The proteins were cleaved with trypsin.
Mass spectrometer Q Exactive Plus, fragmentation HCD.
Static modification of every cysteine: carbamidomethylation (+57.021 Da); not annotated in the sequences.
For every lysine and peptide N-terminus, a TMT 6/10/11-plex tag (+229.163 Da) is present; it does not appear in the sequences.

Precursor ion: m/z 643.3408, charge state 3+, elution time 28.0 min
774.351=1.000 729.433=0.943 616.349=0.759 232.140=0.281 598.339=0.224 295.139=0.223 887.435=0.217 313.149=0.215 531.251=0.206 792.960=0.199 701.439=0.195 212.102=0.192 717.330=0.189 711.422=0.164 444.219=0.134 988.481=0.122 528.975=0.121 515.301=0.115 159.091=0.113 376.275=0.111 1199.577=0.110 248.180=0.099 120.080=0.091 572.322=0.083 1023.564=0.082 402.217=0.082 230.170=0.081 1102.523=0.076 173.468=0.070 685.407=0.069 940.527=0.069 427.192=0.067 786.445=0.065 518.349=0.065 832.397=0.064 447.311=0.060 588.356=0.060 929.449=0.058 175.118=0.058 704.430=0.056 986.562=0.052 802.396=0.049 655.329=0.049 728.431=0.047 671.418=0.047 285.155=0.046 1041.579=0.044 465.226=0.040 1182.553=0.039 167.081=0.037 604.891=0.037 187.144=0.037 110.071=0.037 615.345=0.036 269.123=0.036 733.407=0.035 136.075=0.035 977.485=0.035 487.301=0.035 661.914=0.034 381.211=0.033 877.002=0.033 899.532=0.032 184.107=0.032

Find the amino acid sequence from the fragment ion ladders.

In neutral form, the 3+ precursor at m/z 643.3408 has a mass of 1927.001 Da.

From the C-terminus, the y series, with water plus one proton (19.018) as its origin:
y1 175.118: +156.100 = R
y2 232.140: +57.022 = G
y4 444.219: +212.079 = a mass that would fit D + P
y5 531.251: +87.032 = S
y6 717.330: +186.079 = W
y7 774.351: +57.021 = G
y8 887.435: +113.084 = L/I
y9 988.481: +101.046 = T
y10 1102.523: +114.042 = N
y11 1199.577: +97.054 = P
End of the y ladder to MH+: 728.43 = residues left unassigned

b series, N-terminal end first, starting from the mass of a proton (1.007):
b2 402.217: +401.210 = a mass that would fit D + G, after taking off the terminal +229.16
b3 515.301: +113.084 = L/I
b4 616.349: +101.048 = T
b5 729.433: +113.084 = L/I
b7 940.527: +211.094 = a mass that would fit N + P
b8 1041.579: +101.052 = T

Reading, N- to C-terminus: <401.210>LTLPNTLGWS<212.079>GR (unresolved stretches are given as masses). I and L are not distinguished.

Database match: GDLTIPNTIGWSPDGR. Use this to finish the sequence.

[+229.1629]-GD accounts for the 401.210 gap (calc. 401.211).
PD accounts for the 212.079 gap (calc. 212.080).
Peptide mass: 1927.000 Da (calculated).

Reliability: secure
Interpreted peaks: 159.091 is immonium W; 175.118 is y1; 184.107 is int PN-28; 212.102 is int PN; 230.170 is intact tag; 232.140 is y2; 295.139 is int PNT-18; 313.149 is int PNT; 402.217 is b2; 427.192 is y4-17; 444.219 is y4; 487.301 is a3; 515.301 is b3; 531.251 is y5; 588.356 is a4; 598.339 is b4-18; 616.349 is b4; 701.439 is a5; 711.422 is b5-18; 717.330 is y6; 729.433 is b5; 774.351 is y7; 887.435 is y8; 940.527 is b7; 988.481 is y9; 1023.564 is b8-18; 1041.579 is b8; 1102.523 is y10; 1182.553 is y11-17; 1199.577 is y11